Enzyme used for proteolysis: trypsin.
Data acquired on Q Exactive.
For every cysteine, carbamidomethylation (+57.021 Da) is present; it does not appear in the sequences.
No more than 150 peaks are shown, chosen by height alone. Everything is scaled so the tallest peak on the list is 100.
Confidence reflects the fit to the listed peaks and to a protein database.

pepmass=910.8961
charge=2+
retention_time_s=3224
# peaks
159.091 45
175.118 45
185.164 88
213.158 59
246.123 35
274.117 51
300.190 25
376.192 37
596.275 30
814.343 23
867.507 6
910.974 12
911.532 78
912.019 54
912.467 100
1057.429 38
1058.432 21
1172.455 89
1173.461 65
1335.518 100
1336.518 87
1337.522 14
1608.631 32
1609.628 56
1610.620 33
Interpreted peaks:
y(1)	175.12
y(3)	376.19
y(5)	596.28
y(6)	814.34
y(8)	1057.43
y(9)	1172.46
y(10)	1335.52
y(12)	1608.63
b(2)	213.16
b(3)	300.19
a(2)	185.16
internal SW-CO	246.12
internal SW	274.12
imm. W	159.09
y(8) iso1	1058.43
y(9) iso1	1173.46
y(10) iso1	1336.52
y(10) iso2	1337.52
y(12) iso1	1609.63
y(12) iso2	1610.62
Match: VLSWYDNEW[+31.9898]GYSNR
Conf.: 90%
Mods: dioxidation on W9 | Precursor error: -1.4 ppm | Share of listed intensity explained: 80% | Order not shown by the fragments: V1-L2, N7-E8, G10-Y11, S12-N13